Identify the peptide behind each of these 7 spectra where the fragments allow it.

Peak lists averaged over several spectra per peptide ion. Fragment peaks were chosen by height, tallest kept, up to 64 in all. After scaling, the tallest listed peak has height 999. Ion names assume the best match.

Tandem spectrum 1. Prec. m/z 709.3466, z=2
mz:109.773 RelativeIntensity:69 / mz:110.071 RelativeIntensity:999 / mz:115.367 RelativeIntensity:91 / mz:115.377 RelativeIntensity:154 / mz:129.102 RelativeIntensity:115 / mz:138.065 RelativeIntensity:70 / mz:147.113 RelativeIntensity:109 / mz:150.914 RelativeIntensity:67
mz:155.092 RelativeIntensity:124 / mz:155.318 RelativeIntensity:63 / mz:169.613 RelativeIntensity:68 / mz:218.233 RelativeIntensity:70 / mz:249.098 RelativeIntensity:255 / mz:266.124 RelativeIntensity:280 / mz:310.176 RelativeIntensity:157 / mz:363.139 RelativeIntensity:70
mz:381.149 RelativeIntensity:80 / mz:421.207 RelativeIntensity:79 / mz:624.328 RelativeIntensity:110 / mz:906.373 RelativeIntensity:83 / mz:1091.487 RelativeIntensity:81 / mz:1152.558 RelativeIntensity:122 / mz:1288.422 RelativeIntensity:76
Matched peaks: 147.113 y1, 310.176 y2, 624.328 y5, 1152.558 y9, 266.124 b2, 381.149 b3, 129.102 y1-18, 421.207 y3-18, 249.098 b2-17, 363.139 b3-18, 1091.487 b9-17, 110.071 immonium H
Match: HQDWLNGKEYK [secure]
Chemical formula: C64H92N18O19; Theoretical neutral mass: 1416.6786 Da

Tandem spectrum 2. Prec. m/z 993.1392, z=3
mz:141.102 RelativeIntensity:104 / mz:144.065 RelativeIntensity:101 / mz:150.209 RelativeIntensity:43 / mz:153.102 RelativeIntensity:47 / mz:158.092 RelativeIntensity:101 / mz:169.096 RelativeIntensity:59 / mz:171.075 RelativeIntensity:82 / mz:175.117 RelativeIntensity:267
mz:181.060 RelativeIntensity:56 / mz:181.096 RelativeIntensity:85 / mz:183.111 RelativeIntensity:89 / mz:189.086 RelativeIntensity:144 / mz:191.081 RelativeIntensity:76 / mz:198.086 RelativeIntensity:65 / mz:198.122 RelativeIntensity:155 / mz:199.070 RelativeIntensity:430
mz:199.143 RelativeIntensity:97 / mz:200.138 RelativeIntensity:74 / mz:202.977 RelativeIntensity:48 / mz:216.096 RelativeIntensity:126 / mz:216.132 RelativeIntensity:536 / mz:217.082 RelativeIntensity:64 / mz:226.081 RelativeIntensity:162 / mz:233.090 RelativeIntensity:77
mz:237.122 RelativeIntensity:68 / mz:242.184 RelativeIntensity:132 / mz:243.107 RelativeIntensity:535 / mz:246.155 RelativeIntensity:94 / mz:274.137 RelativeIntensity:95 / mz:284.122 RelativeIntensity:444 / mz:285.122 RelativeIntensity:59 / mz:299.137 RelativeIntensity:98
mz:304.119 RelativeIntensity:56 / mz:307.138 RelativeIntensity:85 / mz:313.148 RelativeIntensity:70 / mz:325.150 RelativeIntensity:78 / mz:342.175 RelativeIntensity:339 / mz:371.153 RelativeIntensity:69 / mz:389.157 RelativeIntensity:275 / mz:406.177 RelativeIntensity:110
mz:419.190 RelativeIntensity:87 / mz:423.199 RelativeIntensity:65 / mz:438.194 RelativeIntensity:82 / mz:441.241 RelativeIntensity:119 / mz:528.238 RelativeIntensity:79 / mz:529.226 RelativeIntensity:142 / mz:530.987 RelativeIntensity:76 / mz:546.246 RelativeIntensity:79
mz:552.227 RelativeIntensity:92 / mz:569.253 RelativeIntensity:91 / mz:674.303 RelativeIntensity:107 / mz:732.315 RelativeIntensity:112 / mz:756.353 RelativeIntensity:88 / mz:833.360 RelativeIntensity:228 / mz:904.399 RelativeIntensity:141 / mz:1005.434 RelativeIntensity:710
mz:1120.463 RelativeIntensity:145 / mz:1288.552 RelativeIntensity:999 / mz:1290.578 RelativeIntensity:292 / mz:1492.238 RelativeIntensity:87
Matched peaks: 175.117 y1, 246.155 y2, 406.177 y3, 569.253 y4, 285.122 y4^2+, 732.315 y5, 833.360 y6, 904.399 y7, 1005.434 y8, 1120.463 y9, 1288.552 y11, 217.082 b2, 304.119 b3, 546.246 b5, 674.303 b6, 158.092 y1-17, 389.157 y3-17, 552.227 y4-17, 199.070 b2-18, 528.238 b5-18, 529.226 b5-17, 756.353 b7-17, 189.086 a2, 141.102 internal-PA-28, 169.096 internal-PA, 198.086 internal-TN-18, 198.122 internal-SK-18, 199.143 internal-VV, 216.096 internal-TN, 216.132 internal-SK, 242.184 internal-LK, 243.107 internal-NQ, 274.137 internal-TAT, 284.122 internal-DPA, 342.175 internal-NQV, 441.241 internal-NQVV
Match: DTSKNQVVLKVTNM(ox)DPADTATYYC(cam)AR [secure]
Chemical formula: C125H201N35O45S2; Theoretical neutral mass: 2976.3957 Da

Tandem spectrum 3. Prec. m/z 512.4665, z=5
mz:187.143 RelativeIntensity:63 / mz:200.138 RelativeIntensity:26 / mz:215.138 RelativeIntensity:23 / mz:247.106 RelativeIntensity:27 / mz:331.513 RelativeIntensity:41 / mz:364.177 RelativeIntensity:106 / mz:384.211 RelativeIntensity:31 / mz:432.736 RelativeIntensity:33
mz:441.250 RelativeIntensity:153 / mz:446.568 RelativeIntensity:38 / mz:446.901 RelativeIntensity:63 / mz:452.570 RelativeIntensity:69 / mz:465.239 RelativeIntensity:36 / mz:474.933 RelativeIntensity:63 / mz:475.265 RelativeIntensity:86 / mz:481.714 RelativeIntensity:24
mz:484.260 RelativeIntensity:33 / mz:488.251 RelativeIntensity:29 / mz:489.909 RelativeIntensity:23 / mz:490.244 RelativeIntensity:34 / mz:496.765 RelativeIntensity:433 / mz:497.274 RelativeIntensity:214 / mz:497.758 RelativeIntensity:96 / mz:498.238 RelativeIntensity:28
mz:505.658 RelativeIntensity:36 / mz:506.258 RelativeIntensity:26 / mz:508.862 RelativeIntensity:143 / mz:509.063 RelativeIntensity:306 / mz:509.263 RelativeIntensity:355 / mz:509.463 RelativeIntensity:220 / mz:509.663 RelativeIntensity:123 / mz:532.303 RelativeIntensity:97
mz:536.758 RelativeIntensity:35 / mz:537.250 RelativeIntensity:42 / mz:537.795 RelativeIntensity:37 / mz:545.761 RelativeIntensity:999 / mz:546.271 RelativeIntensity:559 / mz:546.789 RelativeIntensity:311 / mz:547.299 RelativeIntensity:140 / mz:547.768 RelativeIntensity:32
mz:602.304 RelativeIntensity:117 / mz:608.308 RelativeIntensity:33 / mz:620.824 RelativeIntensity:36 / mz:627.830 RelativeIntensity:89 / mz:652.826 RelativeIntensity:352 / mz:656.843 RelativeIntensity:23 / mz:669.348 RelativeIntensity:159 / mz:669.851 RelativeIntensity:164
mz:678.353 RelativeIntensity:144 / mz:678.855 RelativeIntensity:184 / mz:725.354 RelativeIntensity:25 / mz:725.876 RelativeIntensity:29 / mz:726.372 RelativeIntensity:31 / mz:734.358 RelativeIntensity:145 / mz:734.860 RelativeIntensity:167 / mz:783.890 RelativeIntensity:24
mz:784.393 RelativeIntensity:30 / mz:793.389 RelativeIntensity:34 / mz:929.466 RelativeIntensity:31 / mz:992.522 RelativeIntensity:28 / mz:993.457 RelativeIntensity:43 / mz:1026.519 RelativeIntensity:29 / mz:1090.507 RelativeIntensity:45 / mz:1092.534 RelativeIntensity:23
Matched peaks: 993.457 y8, 1090.507 y9, 545.761 y9^2+, 364.177 y9^3+, 602.304 y10^2+, 652.826 y11^2+, 734.358 y12^2+, 489.909 y12^3+, 783.890 y13^2+, 200.138 b2, 384.211 b7^2+, 432.736 b8^2+, 992.522 b9, 496.765 b9^2+, 331.513 b9^3+, 627.830 b11^2+, 678.353 b12^2+, 452.570 b12^3+, 929.466 y8-64, 1026.519 y9-64, 536.758 y9-18^2+, 537.250 y9-17^2+, 620.824 y11-64^2+, 465.239 b5-17, 488.251 b9-17^2+, 669.348 b12-18^2+, 508.862 precursor-18^5+, 509.063 precursor-17^5+, 187.143 internal-TL-28, 215.138 internal-TL, 608.308 internal-PREPQ, 490.244 y12^3+ isotope, 497.274 b9^2+ isotope, 509.263 precursor-17^5+ isotope, 509.463 precursor-17^5+ 2nd isotope, 509.663 precursor-17^5+ 3rd isotope, 546.271 y9^2+ isotope, 669.851 b12-18^2+ isotope, 678.855 b12^2+ isotope, 734.860 y12^2+ isotope, 784.393 y13^2+ isotope
Match: AKGQPREPQVYTLPPSREEM(ox)TK [favoured] / AKGQPREPQVYTLPP(ox)SREEMTK [outside chance]

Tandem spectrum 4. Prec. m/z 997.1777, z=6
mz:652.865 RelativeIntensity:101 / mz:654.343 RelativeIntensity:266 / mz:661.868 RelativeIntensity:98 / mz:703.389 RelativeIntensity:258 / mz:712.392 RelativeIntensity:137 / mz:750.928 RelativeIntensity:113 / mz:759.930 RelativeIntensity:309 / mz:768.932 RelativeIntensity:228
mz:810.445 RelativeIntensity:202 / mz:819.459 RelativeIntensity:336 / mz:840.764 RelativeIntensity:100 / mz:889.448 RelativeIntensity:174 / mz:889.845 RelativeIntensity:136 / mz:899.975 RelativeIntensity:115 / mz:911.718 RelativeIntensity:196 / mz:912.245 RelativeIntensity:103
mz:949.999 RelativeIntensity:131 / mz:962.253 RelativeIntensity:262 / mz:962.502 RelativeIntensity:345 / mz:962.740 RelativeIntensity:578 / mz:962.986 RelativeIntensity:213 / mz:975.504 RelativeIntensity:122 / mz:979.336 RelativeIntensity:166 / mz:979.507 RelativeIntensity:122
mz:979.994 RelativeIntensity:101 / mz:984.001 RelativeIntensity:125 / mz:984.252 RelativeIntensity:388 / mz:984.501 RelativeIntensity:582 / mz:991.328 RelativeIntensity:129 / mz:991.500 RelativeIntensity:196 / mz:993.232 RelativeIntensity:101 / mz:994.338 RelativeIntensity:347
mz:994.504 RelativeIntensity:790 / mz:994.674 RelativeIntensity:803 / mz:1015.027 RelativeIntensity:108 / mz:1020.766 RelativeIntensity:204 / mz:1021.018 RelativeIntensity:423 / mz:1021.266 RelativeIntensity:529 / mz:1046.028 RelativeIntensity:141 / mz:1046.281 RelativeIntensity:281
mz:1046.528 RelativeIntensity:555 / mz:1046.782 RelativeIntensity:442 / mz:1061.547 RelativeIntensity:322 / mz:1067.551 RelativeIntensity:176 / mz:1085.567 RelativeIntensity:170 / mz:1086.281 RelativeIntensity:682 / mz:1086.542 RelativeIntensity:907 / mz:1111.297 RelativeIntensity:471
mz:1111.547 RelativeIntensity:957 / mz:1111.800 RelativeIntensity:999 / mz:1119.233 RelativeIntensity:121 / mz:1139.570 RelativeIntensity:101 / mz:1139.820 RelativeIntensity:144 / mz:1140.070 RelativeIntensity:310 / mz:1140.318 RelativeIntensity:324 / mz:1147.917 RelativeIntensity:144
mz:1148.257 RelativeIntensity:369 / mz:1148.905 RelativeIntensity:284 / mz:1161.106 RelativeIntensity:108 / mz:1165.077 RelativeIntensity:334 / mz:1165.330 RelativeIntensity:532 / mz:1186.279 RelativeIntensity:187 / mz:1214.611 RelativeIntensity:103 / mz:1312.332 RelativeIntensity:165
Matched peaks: 1061.547 y27^3+, 1147.917 y30^3+, 1214.611 y32^3+, 654.343 b7, 661.868 b13^2+, 712.392 b14^2+, 768.932 b15^2+, 819.459 b16^2+, 949.999 b18^2+, 1139.570 y19-18^2+, 1140.070 y19-17^2+, 652.865 b13-18^2+, 703.389 b14-18^2+, 759.930 b15-18^2+, 810.445 b16-18^2+, 1015.027 b19-17^2+, 1086.542 b21-18^2+, 994.338 precursor-17^6+, 994.504 precursor-17^6+ isotope, 994.674 precursor-17^6+ 2nd isotope, 1148.257 y30^3+ isotope
Match: ESGPALVKPTQTLTLTC(cam)TFSGFSLSTAGMSVGWIRQPPGKALEWLADIWWDDKK [uncertain]

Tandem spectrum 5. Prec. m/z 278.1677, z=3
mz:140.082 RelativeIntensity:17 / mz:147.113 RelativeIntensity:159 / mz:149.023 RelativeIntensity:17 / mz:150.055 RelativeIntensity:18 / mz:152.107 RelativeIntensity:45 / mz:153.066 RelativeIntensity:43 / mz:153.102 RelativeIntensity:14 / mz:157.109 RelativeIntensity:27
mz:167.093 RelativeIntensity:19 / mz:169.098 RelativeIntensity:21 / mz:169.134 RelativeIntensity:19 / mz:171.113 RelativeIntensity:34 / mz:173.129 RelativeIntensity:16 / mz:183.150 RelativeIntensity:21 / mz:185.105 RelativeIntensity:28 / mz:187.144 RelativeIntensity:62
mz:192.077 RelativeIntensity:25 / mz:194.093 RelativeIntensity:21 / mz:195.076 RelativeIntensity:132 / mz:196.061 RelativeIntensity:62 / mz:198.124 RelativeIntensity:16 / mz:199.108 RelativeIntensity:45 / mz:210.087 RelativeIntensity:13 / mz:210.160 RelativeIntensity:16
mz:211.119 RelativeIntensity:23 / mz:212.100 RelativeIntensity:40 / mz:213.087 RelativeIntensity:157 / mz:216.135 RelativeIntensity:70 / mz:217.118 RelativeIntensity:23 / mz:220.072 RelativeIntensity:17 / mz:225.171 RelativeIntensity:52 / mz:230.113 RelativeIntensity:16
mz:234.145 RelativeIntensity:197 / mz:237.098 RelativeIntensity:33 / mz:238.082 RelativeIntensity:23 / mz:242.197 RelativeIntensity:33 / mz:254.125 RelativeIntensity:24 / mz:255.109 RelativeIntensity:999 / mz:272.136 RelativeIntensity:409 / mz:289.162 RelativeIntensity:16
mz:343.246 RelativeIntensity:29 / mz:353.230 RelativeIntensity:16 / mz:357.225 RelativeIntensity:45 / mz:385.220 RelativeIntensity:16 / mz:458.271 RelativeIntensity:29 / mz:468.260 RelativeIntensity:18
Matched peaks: 147.113 y1, 234.145 y2, 272.136 b2, 385.220 b3, 216.135 y2-18, 217.118 y2-17, 254.125 b2-18, 255.109 b2-17, 468.260 b4-18, 357.225 a3
Match: DRLTISK [secure]
Chemical formula: C35H65N11O12; Theoretical neutral mass: 831.4814 Da

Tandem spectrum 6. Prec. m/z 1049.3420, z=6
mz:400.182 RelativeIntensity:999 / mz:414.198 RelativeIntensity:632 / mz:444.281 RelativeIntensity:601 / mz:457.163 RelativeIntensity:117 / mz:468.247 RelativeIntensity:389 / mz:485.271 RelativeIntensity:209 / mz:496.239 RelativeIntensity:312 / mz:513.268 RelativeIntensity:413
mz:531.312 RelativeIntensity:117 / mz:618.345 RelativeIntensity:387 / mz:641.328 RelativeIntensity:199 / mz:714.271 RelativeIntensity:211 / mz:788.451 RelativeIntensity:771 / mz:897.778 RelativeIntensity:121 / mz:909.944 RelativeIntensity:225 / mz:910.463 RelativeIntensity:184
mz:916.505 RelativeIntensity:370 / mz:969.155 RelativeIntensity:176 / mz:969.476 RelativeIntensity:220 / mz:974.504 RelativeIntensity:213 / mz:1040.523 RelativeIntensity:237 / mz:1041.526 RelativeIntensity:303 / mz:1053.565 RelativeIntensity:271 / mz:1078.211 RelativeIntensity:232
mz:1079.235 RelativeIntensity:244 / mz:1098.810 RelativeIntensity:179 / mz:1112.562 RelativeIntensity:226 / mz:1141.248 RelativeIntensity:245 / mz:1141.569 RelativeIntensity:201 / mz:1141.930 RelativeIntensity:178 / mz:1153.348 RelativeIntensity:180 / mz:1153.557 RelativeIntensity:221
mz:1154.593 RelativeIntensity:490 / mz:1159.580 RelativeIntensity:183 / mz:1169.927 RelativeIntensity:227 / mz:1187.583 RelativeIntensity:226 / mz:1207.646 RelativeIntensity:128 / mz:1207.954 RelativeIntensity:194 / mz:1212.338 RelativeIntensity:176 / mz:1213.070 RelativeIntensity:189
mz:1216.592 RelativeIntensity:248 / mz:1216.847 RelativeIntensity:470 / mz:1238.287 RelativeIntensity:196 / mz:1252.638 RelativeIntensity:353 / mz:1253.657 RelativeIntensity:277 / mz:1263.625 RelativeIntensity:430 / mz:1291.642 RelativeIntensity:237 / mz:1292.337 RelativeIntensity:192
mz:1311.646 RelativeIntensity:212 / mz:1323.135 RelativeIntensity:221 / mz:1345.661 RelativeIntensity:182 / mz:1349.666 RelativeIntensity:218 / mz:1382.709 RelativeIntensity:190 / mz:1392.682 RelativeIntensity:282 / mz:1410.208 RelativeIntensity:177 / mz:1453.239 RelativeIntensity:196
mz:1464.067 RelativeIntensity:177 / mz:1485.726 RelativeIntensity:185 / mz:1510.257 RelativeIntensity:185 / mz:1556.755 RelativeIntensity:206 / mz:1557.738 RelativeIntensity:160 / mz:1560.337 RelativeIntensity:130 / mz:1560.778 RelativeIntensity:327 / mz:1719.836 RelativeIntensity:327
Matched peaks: 444.281 y4, 531.312 y5, 618.345 y6, 788.451 y8, 916.505 y9, 1053.565 y10, 1154.593 y11, 1253.657 y12, 1382.709 y13, 1485.726 y14, 1556.755 y15, 1719.836 y16, 909.944 y17^2+, 1252.638 y22^2+, 1345.661 y24^2+, 1453.239 y26^2+, 969.155 y26^3+, 1560.337 y28^2+, 1040.523 y28^3+, 1078.211 y29^3+, 1169.927 y32^3+, 1207.646 y33^3+, 400.182 b4, 513.268 b5, 641.328 b6, 496.239 b5-17, 485.271 a5, 414.198 internal-DNAL, 969.476 y26^3+ isotope, 1557.738 y15 isotope
Match: VDNALQSGNSQESVTEQDSKDSTYSLSSTLTLSKADYEKHKVYACEVTHQGLSSPVTK [probable]
Chemical formula: C266H425N73O101S; Theoretical neutral mass: 6290.0085 Da

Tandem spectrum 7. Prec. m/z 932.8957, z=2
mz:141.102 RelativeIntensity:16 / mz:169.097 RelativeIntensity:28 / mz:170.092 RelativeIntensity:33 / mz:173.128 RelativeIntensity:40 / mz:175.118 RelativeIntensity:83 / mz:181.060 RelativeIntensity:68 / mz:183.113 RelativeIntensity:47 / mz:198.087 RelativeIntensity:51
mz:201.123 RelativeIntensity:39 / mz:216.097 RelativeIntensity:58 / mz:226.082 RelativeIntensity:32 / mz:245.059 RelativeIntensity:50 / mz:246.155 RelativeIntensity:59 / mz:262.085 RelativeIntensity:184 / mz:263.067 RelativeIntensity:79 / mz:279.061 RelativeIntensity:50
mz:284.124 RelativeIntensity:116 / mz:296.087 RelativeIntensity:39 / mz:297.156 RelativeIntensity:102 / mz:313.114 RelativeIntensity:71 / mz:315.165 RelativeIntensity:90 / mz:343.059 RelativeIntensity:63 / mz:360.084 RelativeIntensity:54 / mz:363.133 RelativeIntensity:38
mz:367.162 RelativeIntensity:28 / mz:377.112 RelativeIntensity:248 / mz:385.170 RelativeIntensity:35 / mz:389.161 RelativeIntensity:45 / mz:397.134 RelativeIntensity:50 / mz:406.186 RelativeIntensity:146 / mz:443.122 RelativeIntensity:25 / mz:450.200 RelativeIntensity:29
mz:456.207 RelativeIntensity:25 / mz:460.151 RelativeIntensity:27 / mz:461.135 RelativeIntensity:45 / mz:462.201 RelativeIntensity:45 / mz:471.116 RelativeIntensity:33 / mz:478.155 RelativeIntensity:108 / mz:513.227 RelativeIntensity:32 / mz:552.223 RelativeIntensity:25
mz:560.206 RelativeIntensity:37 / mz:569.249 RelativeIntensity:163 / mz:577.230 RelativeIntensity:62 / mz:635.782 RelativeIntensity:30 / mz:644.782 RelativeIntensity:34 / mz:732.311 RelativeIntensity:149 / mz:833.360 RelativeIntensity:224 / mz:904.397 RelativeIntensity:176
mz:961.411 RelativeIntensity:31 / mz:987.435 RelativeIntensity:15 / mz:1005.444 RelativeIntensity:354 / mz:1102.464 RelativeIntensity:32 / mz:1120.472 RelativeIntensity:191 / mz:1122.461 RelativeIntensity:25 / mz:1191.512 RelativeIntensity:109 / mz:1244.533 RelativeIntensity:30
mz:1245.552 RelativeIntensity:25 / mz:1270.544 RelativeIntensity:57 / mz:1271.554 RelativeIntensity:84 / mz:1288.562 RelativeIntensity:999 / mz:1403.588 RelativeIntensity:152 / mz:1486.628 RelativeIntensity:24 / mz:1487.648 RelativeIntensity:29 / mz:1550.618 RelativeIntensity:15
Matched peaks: 175.118 y1, 246.155 y2, 406.186 y3, 569.249 y4, 732.311 y5, 833.360 y6, 904.397 y7, 1005.444 y8, 1120.472 y9, 1191.512 y10, 1288.562 y11, 644.782 y11^2+, 1403.588 y12, 1550.618 y13, 201.123 b2, 315.165 b3, 462.201 b4, 577.230 b5, 389.161 y3-17, 552.223 y4-17, 987.435 y8-18, 1102.464 y9-18, 1270.544 y11-18, 635.782 y11-18^2+, 1486.628 y13-64, 183.113 b2-18, 297.156 b3-18, 513.227 b5-64, 560.206 b5-17, 173.128 a2, 141.102 internal-PA-28, 169.097 internal-PA, 198.087 internal-TN-18, 216.097 internal-TN, 262.085 internal-NM(ox), 263.067 internal-M(ox)D, 284.124 internal-DPA, 363.133 internal-TNM(ox), 377.112 internal-NM(ox)D, 385.170 internal-PADT, 456.207 internal-PADTA, 478.155 internal-TNM(ox)D, 1271.554 y11-18 isotope, 1487.648 y13-64 isotope
Match: VTNM(ox)DPADTATYYC(cam)AR [secure]
Chemical formula: C77H117N21O29S2; Theoretical neutral mass: 1863.7767 Da

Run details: The spectra were recorded with HCD fragmentation.